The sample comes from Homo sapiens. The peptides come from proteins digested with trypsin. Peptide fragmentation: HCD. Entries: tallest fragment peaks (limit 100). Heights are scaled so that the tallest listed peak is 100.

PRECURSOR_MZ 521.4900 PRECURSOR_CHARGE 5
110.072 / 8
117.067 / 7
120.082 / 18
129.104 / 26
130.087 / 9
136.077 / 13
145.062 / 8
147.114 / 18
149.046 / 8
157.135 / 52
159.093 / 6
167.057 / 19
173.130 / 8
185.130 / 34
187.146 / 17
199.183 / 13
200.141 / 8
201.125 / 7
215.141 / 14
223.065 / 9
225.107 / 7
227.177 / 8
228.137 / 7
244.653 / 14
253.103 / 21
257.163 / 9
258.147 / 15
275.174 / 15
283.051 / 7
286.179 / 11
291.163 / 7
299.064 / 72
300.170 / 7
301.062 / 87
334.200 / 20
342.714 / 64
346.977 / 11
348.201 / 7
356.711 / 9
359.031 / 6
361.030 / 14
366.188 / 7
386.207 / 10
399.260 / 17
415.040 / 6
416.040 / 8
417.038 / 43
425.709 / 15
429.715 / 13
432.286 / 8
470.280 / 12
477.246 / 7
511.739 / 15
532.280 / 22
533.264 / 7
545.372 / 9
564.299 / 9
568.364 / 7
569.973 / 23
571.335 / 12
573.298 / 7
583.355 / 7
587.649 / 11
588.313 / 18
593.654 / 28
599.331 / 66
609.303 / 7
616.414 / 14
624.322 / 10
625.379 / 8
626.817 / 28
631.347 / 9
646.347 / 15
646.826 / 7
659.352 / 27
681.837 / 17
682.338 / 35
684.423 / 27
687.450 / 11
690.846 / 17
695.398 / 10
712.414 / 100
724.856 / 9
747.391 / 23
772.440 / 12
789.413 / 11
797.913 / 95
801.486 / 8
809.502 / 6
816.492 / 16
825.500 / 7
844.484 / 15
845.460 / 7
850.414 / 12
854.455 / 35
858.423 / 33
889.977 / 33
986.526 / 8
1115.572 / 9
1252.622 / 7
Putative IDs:
1. SGLRGQLLALTIQHEKPDLEEQK: high, 90%
Theoretical neutral mass: 2602.4079 Da
Explained intensity: 55%
Protein: Cytoplasmic dynein 2 heavy chain 1 (DYNC2H1, Q8NCM8)
Location: 3397-3419
Order not fixed by the main ion series: S1-G2, R4-Q6, P17-D18
Peak annotations: 110.072 immonium H, 117.067 a2, 129.104 y1-18, 130.087 y1-17, 145.062 b2, 147.114 y1, 157.135 LA-28 internal, 185.130 LA internal, 187.146 LT-28 internal, 199.183 LL-28 internal, 215.141 LT internal, 227.177 LL internal, 257.163 y2-18, 258.147 b3, 275.174 y2, 286.179 ALT internal, 291.163 b6-18^2+, 300.170 b6^2+, 348.201 b7-17^2+, 356.711 b7^2+, 386.207 y3-18, 429.715 y7^2+, 532.280 y13^3+, 533.264 y4, 569.973 y14^3+, 571.335 a6, 593.654 y15^3+, 599.331 b6, 626.817 y10^2+, 631.347 y16^3+, 646.347 y5, 681.837 y11-18^2+, 682.338 y11-17^2+, 684.423 a7, 690.846 y11^2+, 695.398 b7-17, 712.414 b7, 747.391 y12^2+, 797.913 y13^2+, 825.500 b8, 845.460 y14-18^2+, 854.455 y14^2+, 858.423 y7, 889.977 y15^2+, 986.526 y8, 1115.572 y9, 1252.622 y10